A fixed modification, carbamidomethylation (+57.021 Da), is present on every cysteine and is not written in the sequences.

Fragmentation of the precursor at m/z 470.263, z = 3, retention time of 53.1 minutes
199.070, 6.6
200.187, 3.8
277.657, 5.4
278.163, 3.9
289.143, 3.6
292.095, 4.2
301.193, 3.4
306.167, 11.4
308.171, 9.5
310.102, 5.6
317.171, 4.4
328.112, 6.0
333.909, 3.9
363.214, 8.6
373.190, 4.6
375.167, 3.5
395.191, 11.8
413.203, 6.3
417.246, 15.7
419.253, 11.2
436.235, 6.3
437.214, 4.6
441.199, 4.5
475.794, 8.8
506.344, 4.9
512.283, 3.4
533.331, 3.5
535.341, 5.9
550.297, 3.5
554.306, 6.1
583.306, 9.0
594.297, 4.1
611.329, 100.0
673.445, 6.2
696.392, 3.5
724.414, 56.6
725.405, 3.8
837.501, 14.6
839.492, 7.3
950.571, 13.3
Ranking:
* EDTLLLIGHLER (99%)
Cleavages seen: 6 of 11
Organism: Homo sapiens
Observed mass: 1407.767 Da
Matched peaks: 277.657 y4(2+), 306.167 y5(2+), 308.171 internal-IGH, 328.112 b3-H2O, 417.246 y3, 419.253 y7(2+), 437.214 internal-GHLE, 441.199 b4-H2O, 475.794 y8(2+), 554.306 y4, 594.297 y5-NH3, 611.329 y5, 724.414 y6, 837.501 y7, 950.571 y8

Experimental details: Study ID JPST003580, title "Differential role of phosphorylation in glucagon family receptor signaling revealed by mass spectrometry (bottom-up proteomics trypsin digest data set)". Sample origin: Homo sapiens. Conditions of this sample: strain: FreeStyle 293-F; material: cells; treatment: glucagon (1-29); dose: 1 µM; time: 10 min. Enzyme used for proteolysis: trypsin.